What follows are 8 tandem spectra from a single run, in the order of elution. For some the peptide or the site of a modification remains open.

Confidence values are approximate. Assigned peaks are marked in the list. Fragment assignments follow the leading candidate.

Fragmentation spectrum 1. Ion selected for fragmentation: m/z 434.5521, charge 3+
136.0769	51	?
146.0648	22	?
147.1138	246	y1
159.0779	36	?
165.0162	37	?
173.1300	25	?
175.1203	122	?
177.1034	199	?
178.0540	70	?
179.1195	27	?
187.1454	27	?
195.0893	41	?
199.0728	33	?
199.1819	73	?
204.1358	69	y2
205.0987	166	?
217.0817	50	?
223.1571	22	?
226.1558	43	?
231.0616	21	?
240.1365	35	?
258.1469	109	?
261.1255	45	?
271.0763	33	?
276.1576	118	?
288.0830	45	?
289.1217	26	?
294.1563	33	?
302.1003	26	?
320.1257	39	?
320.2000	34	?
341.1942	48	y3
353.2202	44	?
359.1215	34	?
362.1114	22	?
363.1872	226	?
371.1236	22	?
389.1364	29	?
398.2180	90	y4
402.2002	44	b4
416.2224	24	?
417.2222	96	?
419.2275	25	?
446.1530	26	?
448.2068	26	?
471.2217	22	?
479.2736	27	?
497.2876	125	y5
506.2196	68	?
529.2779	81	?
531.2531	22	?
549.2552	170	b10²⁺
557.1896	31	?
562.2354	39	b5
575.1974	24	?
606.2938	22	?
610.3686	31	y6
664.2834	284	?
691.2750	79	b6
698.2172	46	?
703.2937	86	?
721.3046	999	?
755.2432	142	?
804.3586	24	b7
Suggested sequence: KGTDC[Carbamidomethyl]EIVGHGK via the M+1 peak (prob. 0.99)
Mods: carbamidomethylation on C5; Bond coverage: 8 of 11

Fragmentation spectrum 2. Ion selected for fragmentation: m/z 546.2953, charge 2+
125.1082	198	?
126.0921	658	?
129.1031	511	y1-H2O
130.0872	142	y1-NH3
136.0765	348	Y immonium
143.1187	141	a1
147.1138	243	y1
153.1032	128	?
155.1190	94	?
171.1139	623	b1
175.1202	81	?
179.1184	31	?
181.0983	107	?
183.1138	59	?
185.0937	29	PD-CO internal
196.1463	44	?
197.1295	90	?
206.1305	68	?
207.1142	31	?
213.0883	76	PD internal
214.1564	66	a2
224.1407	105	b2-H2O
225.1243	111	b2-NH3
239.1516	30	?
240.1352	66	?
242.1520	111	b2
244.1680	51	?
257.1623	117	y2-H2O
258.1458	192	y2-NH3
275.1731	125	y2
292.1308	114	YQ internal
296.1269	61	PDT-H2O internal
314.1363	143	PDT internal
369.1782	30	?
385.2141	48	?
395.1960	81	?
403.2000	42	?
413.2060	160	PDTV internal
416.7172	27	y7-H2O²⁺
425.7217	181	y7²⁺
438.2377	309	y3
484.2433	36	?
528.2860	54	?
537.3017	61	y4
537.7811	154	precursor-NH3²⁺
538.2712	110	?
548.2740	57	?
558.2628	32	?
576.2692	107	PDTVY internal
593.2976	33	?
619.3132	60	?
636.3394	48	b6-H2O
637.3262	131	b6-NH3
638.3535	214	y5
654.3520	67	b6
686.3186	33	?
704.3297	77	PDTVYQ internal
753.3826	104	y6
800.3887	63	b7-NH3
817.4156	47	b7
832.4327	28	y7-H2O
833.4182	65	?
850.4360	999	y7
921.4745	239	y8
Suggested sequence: [Acetyl]-KAPDTVYQK (prob. 0.90)
Mods: acetylation on the N-terminus; Precursor mass error: +9.3 ppm; Bond coverage: 8 of 8

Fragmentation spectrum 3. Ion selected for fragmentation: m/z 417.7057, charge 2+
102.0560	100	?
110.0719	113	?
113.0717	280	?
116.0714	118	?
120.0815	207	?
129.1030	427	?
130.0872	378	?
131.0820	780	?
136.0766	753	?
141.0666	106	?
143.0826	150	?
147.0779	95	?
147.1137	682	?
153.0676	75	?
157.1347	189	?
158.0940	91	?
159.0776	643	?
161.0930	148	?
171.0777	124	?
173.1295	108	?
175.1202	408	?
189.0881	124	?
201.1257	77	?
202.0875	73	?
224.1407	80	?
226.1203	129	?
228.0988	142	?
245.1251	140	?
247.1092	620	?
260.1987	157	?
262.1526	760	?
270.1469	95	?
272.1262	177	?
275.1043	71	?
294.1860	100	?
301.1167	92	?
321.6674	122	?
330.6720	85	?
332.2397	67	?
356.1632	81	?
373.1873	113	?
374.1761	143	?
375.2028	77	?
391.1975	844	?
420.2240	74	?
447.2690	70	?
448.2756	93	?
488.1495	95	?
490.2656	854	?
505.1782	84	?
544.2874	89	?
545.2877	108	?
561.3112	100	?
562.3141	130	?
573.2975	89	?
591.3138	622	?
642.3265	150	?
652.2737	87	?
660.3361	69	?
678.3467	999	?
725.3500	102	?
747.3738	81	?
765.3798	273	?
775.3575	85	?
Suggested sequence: no reliable match

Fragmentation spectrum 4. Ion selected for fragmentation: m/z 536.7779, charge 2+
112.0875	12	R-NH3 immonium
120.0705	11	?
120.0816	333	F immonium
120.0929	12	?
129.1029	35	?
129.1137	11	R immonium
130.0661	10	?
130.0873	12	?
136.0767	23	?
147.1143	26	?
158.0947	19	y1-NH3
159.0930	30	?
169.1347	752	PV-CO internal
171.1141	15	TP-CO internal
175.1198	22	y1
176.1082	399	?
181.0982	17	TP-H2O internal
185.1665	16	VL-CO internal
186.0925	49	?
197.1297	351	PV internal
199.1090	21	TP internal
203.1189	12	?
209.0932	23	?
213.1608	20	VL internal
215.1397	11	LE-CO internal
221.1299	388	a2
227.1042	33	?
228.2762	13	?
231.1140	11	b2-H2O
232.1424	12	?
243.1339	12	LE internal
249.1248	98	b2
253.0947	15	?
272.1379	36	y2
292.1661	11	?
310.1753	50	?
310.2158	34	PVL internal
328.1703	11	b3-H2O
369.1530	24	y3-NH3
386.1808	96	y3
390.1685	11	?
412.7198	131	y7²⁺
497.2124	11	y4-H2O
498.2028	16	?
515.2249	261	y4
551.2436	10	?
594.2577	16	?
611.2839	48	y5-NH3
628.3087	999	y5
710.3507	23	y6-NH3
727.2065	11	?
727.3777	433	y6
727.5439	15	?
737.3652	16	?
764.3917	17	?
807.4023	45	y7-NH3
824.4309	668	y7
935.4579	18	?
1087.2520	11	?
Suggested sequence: FTPVLENN[Ammonia-loss]R (prob. 0.45) / FTPVLEN[Ammonia-loss]NR (prob. 0.30)
The peaks do not settle the modification site.

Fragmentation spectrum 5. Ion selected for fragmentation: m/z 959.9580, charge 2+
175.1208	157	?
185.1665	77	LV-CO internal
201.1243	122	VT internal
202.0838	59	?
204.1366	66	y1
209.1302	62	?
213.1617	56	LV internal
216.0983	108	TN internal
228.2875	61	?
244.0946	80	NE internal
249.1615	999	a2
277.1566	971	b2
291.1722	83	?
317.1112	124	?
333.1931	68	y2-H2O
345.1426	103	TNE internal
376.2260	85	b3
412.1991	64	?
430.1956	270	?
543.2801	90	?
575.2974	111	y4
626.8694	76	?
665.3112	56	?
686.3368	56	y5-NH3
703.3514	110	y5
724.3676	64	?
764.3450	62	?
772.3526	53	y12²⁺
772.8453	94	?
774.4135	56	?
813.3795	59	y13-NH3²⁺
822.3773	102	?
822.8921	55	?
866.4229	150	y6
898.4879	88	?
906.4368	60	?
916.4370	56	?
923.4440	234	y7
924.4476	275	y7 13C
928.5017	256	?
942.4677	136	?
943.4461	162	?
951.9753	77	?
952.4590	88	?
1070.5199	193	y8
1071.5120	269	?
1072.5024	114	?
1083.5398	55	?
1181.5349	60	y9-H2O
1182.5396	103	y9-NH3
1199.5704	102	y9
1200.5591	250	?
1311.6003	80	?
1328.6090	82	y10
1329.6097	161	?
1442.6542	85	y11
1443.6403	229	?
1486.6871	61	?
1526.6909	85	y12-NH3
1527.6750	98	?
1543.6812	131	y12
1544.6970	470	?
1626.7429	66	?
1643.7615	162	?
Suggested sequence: YLVTNEEFGYQHSFK[Carbamidomethyl] (prob. 0.55) / YLVTNEEFGYQH[Carbamidomethyl]SFK (prob. 0.15)
The peaks do not settle the modification site.

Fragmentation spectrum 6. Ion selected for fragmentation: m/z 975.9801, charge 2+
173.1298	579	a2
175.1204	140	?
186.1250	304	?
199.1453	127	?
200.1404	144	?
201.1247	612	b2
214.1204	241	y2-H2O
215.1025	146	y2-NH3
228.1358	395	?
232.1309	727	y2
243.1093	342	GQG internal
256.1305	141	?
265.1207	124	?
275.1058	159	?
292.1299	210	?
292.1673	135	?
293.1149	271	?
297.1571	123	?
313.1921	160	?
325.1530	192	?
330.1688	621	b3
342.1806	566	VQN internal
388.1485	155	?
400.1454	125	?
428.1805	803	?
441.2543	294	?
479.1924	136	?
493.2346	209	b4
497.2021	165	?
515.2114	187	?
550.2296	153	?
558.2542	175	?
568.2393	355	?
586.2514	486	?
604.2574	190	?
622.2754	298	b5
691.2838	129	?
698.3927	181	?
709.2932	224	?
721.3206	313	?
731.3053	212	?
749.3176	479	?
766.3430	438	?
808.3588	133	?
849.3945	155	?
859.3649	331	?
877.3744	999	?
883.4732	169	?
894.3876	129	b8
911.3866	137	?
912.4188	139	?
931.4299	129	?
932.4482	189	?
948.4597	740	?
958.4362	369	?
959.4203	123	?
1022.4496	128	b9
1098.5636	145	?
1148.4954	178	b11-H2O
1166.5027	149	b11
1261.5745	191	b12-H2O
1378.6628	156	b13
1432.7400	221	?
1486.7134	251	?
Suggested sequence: SLEYESQGQGSIVQNVVN (prob. 0.99)
Mods: none; Precursor mass error: +6.5 ppm; Bond coverage: 9 of 17

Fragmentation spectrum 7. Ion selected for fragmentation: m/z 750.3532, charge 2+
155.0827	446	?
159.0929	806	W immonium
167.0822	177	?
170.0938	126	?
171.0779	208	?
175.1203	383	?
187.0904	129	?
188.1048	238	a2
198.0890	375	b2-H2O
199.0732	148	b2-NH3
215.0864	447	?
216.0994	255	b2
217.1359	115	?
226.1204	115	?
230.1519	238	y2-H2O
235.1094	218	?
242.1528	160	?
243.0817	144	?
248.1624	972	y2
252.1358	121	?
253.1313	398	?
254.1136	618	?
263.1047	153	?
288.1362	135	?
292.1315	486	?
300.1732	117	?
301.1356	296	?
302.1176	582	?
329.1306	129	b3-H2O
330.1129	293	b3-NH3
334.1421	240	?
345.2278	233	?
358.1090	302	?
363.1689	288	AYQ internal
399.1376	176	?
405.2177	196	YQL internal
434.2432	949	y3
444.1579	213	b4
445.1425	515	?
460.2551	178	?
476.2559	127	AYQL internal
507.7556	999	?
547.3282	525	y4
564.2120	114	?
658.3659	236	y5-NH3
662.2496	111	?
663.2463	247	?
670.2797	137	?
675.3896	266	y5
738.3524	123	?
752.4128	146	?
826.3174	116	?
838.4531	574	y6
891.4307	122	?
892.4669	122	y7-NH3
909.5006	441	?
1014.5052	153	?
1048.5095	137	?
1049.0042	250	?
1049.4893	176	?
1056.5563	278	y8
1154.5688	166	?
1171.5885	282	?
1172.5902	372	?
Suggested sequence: NTMD[Dehydrated]FAYQLWTK (prob. 0.65) / NT[Dehydrated]MDFAYQLWTK (prob. 0.05)
The peaks do not settle the modification site.

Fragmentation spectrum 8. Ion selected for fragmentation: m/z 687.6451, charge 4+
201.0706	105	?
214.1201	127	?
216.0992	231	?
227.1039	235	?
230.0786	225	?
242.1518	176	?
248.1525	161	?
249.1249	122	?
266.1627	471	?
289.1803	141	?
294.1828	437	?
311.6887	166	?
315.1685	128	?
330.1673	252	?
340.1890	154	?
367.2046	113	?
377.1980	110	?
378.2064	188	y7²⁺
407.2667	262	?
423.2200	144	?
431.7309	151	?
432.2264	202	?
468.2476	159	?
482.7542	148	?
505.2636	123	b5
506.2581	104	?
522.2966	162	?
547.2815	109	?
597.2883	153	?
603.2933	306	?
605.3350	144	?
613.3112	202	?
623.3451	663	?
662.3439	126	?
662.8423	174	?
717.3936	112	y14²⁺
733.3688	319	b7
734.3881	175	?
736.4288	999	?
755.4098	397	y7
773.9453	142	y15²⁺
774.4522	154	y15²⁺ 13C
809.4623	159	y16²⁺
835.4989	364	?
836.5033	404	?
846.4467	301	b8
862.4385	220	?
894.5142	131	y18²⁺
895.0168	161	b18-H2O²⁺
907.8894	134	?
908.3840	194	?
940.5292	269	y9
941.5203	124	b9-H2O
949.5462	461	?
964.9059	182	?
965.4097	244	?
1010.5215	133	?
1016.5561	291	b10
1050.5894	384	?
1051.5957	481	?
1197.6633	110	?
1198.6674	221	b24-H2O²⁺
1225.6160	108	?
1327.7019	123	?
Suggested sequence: APQHADLLLGLALTAAHLGKPPEVSAR via the M+1 peak (prob. 0.90)
Mods: none; Bond coverage: 10 of 26

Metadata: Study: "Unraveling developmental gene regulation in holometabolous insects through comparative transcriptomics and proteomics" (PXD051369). Derived from Bombyx mori. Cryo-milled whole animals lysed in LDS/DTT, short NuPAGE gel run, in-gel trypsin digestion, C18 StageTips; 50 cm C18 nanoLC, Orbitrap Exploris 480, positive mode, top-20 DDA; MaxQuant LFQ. Conditions of this sample: material: whole animal; time: egg, freshly laid (white); stage: egg. The proteins underwent trypsin digestion. MS instrument: Orbitrap Exploris 480 | fragmentation: HCD.